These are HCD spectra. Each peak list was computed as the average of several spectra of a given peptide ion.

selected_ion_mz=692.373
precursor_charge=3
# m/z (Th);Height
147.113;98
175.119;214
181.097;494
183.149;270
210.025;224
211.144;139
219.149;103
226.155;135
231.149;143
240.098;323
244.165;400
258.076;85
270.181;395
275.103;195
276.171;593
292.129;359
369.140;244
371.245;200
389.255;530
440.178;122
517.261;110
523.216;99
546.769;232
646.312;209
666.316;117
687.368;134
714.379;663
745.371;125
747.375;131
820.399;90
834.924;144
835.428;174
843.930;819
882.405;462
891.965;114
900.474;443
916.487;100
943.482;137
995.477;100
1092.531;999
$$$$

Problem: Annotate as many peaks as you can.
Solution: 147.113 is y1; 244.165 is y2; 517.261 is y5; 745.371 is y7; 687.368 is y12²⁺; 843.930 is y15²⁺; 900.474 is y16²⁺; 276.171 is b2; 389.255 is b3; 226.155 is y2-H2O; 834.924 is y15-H2O²⁺; 891.965 is y16-NH3²⁺; 371.245 is b3-H2O; 183.149 is int(LP-CO); 211.144 is int(LP); 835.428 is y15-H2O²⁺ 13C

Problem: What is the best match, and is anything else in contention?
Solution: FKLPTDRVHVHVEEGSPK (near certain)

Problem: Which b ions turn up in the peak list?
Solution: b2 and b3.